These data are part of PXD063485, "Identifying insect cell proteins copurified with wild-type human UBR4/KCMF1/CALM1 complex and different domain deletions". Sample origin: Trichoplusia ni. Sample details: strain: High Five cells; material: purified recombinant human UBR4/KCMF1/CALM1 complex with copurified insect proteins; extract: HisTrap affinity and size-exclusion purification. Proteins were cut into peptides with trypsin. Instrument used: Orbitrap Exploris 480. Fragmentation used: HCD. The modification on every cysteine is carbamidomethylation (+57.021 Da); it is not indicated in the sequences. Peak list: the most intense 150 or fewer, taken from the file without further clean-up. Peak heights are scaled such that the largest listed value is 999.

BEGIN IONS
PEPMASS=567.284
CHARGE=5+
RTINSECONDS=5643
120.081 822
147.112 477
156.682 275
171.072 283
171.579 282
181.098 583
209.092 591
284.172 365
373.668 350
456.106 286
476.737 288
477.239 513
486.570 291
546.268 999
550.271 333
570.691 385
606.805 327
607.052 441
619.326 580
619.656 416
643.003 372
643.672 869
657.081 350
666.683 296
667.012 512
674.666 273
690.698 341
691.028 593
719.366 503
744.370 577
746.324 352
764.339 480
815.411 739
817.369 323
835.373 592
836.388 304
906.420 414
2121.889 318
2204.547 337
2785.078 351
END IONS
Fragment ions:
ion	m/z
b5	546.268
imm. F	120.081
y7	815.411
b8	835.373
b2	209.092
a2	181.098
y16³⁺	619.326
y6	744.370
y18³⁺ M+1	667.012
y20³⁺	719.366
b7	764.339
y1	147.112
y16³⁺ M+1	619.656
b9	906.420
y17³⁺	643.003
y2	284.172
b7-H2O	746.324
b7-H2O²⁺	373.668
y9²⁺	550.271
y10²⁺	606.805
b8-H2O	817.369
y18³⁺	666.683
y8²⁺	476.737
Leading candidate: [-17.0265]-QPSLHMSAAAASRDITLFHAMDTLHK
Match confidence: 0.99
Backbone bonds with an ion: 14 of 25
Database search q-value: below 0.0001
Protein match: Metastasis-associated protein MTA3 (LOC113504993, A0A7E5WRR6)
Residues: 255-280
Order not shown by the fragments: Q1-P2, S3-H5, A11-T16, M21-L24